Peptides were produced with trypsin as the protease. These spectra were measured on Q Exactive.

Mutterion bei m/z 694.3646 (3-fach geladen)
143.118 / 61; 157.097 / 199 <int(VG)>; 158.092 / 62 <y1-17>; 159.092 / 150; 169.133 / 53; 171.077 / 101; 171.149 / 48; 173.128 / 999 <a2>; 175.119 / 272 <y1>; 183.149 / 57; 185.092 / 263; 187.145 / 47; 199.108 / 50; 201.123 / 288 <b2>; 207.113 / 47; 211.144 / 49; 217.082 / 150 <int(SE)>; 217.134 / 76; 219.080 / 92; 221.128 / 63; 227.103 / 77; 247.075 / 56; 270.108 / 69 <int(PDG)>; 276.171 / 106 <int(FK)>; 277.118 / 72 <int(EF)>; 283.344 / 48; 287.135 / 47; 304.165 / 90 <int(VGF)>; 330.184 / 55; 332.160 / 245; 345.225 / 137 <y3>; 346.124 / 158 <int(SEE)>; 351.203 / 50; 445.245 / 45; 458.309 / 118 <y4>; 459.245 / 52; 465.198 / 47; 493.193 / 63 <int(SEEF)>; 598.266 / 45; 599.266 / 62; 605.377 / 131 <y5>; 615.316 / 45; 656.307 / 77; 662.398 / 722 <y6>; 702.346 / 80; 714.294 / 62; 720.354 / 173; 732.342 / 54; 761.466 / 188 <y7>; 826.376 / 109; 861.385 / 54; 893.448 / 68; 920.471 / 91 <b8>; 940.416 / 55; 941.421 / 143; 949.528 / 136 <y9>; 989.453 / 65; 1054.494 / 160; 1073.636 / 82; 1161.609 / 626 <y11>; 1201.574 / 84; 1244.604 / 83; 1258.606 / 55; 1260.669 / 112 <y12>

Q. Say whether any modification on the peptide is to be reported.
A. Negative.

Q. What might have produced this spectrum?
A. SISEEFKVPDGMVGFIIGR, 0.99

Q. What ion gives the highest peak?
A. That's a2 at m/z 173.128, in other words the first 2 residues (SI), charge 1+, minus CO.